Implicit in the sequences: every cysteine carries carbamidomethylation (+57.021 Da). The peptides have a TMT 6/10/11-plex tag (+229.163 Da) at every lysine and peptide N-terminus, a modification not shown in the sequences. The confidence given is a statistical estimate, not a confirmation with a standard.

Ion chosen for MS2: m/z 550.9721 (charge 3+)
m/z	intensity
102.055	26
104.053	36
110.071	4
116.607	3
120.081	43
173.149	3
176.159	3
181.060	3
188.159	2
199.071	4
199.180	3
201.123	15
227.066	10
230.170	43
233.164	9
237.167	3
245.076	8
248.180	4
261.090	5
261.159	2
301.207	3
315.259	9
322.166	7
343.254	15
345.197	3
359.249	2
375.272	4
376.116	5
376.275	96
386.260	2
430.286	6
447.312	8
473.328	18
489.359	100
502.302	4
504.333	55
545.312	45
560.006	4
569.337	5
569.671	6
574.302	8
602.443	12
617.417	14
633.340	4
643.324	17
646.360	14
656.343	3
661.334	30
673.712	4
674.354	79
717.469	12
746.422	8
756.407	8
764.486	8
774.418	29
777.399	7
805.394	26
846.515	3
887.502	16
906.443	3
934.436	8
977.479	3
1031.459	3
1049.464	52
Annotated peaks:
ion	m/z
y1 +K	376.275
y2 +I	489.359
y3 +I	602.443
y4 +D	717.469
y5 +E	846.515
b1 +I	343.254
b2 +S	430.286
b3 +D	545.312
b4 +E	674.354
b5 +M	805.394
b6 +E	934.436
b7 +D	1049.464
y1-NH3	359.249
b4-H2O	656.343
b7-H2O	1031.459
a1	315.259
a4	646.360
a5	777.399
a6	906.443
internal DE-H2O	227.066
internal DE	245.076
internal EM	261.090
internal DEM	376.116
imm(E)	102.055
imm(M)	104.053
intact tag	230.170
Top hit: ISDEMEDIIK 0.99
Modified residues: only the fixed ones
Explained intensity: 63%
Bonds covered: 9 of 9
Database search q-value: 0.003
Protein's organism: Mus musculus
Precursor neutral mass: 1649.894 Da
Order not shown by the fragments: none

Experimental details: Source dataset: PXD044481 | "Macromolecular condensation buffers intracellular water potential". The sample analysed here came from Mus musculus. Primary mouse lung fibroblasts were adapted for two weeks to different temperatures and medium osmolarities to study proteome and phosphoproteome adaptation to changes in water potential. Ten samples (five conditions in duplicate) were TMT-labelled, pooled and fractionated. Conditions of this sample: material: primary lung fibroblasts; tmt channels: control, hypoosmotic, hyperosmotic, low temperature, high temperature (duplicates) mixed in one run. Cleaved with trypsin. The instrument was Q Exactive, and the fragmentation method was HCD.